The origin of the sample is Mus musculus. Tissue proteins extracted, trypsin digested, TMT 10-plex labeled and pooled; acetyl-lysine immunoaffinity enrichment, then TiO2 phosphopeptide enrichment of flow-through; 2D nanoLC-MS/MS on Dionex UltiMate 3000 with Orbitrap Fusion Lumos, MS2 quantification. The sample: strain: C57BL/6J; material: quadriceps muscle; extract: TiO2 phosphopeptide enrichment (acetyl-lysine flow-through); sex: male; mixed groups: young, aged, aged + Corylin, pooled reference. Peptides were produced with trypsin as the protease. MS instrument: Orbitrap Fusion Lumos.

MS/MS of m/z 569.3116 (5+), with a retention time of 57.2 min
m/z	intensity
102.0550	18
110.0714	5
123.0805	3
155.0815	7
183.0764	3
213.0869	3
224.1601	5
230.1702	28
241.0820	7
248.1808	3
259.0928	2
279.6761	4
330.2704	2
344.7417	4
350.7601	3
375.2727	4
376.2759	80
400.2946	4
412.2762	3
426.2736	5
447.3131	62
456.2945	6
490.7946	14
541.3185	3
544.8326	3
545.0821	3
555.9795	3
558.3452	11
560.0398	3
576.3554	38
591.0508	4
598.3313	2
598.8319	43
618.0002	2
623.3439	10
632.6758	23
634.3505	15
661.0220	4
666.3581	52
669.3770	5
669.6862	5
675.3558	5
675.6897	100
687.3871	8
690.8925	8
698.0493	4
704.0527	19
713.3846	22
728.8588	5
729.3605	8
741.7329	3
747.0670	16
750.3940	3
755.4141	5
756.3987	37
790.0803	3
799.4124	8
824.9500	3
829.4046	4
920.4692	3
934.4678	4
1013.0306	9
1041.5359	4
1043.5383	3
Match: (tmt)-TK(tmt)YETDAIQ(deam)RTEELEEAK(tmt)
Conf.: very likely, 95%
Elemental formula: C115[13C]12H207N26[15N]3O43
Calculated mass: 2841.5216 Da
Precursor mass error: -0.0 ppm
Measured neutral mass: 2841.522 Da
Matched peaks: 675.6897: b13+++ | 376.2759: y1 | 447.3131: y2 | 598.8319: b6++ | 576.3554: y3 | 756.3987: b15+++ | 230.1702: whole tag | 632.6758: b12+++ | 713.3846: b14+++ | 102.0550: immonium E | 634.3505: b7++ | 490.7946: b4++ | 558.3452: y3-H2O | 1013.0306: b13++ | 799.4124: b16+++ | 690.8925: b8++ | 687.3871: y4-H2O | 241.0820: int. EE-H2O | 224.1601: y2++ | 755.4141: b9++ | 426.2736: b3++ | 344.7417: b2++ | 279.6761: y3-H2O++ | 555.9795: b10+++ | 824.9500: b10-NH3++ | 541.3185: b5++ | 259.0928: int. EE